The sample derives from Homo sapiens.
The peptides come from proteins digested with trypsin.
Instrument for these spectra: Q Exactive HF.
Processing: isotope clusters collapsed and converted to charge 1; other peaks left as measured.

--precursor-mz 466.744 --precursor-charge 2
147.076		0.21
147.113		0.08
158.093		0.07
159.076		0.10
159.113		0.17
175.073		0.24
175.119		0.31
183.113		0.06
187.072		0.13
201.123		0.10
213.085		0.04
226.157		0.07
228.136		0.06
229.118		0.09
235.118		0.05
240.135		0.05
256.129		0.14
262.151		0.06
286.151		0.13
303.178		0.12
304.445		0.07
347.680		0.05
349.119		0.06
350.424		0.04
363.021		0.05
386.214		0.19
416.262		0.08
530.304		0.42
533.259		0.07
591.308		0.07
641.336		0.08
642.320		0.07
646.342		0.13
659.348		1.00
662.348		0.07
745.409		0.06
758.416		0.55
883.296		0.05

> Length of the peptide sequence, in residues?
It contains 8 residues.

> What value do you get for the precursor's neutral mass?
Mass (neutral) 931.473 Da, computed as (m/z − 1.00728) × 2.

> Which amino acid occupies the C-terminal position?
R = arginine.

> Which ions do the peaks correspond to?
  175.119 y1
  303.178 y2
  416.262 y3
  530.304 y4
  659.348 y5
  758.416 y6
  175.073 b2
  158.093 y1-NH3
  286.151 y2-NH3
  641.336 y5-H2O
  642.320 y5-NH3
  256.129 b3-H2O
  147.076 a2
  201.123 VE-CO internal
  228.136 NI internal
  229.118 VE internal

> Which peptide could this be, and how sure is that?
SSVENIQR (99%)